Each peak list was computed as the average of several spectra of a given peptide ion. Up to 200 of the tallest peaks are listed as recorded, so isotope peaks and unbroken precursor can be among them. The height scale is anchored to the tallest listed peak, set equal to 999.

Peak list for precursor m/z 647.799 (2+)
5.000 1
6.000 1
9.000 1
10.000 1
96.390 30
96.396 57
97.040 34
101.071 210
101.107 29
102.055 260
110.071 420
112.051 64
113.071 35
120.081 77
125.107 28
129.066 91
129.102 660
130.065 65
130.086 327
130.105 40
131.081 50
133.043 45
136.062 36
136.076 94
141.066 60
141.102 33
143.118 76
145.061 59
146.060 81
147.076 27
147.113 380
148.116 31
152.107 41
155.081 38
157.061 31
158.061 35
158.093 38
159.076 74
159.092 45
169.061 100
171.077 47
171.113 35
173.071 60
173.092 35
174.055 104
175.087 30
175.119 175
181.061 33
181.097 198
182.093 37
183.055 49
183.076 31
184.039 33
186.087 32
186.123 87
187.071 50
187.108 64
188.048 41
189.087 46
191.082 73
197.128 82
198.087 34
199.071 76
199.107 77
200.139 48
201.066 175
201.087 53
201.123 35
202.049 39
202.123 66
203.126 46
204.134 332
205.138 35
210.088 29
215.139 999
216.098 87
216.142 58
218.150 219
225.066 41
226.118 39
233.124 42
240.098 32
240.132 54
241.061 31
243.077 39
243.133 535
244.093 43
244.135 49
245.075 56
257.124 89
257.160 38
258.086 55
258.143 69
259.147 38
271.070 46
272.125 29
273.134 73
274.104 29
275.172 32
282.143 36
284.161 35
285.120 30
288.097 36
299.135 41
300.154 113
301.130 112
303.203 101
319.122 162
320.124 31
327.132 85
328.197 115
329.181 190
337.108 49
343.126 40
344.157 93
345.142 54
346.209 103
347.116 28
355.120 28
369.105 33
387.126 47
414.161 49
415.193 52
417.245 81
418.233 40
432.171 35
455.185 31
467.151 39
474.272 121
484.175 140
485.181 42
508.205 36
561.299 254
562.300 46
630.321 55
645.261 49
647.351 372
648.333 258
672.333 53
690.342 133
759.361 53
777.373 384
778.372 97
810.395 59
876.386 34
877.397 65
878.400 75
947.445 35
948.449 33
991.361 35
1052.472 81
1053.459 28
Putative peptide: LEGW[+31.9898]SESGAQAK
Certainty: 0.99
Close rivals: none in contention
Modifications: dioxidation on W4; Molecular formula: C54H83N15O22; Explained intensity: 45%; Bonds covered: 9 of 11; Protein match: Putative RNA-binding protein YbcJ (ybcJ, P0AAS7); Taxon: Escherichia coli
Annotation: immonium Q (101.071), immonium K (101.107), immonium E (102.055), y(1)-H2O (129.102), y(1)-NH3 (130.086), y(1)-H2O M+1 (130.105), y(1) (147.113), y(1) M+1 (148.116), immonium W (159.092), int(SGA-H2O) (198.087), y(2)-H2O (200.139), y(2)-NH3 (201.123), a(2) (215.139), int(SGA) (216.098), a(2) M+1 (216.142), y(2) (218.150), b(2) (243.133), b(2) M+1 (244.135), int(GAQ) (257.124), int(ESG) (274.104), b(3)-H2O (282.143), b(3) (300.154), y(3)-H2O (328.197), y(3)-NH3 (329.181), int(SGAQ) (344.157), int(ESGA) (345.142), y(3) (346.209), y(4) (417.245), y(6) (561.299), y(6) M+1 (562.300), y(7)-H2O (672.333), y(7) (690.342), y(8)-H2O (759.361), y(8) (777.373), y(8) M+1 (778.372), y(10) (1052.472), y(10) M+1 (1053.459)

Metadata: In terms of species, the sample is from Escherichia coli. Peptide fragmentation: HCD.